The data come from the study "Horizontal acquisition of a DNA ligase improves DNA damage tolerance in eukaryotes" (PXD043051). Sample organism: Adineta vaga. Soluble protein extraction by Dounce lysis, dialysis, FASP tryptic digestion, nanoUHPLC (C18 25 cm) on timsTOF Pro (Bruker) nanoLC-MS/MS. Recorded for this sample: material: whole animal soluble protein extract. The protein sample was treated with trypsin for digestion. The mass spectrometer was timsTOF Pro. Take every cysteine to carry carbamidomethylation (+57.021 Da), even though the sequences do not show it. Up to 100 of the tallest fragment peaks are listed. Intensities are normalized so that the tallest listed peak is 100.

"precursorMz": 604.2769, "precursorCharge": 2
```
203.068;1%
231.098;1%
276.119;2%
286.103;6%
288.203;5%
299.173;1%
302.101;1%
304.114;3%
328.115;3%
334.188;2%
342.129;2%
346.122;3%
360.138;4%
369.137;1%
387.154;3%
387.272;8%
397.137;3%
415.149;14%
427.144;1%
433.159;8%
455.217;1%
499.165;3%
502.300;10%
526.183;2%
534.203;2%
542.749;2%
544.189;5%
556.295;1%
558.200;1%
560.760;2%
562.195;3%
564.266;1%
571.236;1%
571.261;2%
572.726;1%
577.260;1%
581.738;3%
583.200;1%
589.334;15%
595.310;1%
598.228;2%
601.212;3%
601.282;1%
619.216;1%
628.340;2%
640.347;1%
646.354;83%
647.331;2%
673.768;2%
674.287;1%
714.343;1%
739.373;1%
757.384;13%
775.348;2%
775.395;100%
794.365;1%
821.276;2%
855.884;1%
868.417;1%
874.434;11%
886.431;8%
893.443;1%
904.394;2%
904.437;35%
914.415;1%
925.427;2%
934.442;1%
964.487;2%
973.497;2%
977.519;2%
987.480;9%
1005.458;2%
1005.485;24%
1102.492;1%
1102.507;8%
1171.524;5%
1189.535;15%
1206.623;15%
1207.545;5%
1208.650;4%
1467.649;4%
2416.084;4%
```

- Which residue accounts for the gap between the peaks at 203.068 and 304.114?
  The distance between the peaks is 101.046, which fits the residue mass of threonine (T), 101.048.

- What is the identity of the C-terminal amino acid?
  That is arginine (R).

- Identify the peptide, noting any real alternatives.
  #1 SDTEEGSDVLR: almost certain, 99%

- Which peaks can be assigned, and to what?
  b2 203.07; internal-TE 231.10; a3 276.12; b3-H2O 286.10; y2 288.20; b3 304.11; internal-DTE-H2O 328.12; internal-TEE-H2O 342.13; internal-DTE 346.12; internal-TEE 360.14; y3 387.27; b4-H2O 415.15; b4 433.16; y4 502.30; a5 534.20; b5-H2O 544.19; y10^2+ 560.76; b5 562.20; y5 589.33; b6-H2O 601.21; b6 619.22; y6-H2O 628.34; y6 646.35; y7-H2O 757.38; y7 775.40; b8 821.28; y8-H2O 886.43; y8 904.44; y9-H2O 987.48; y9 1005.49; y10-H2O 1102.51; precursor 1207.55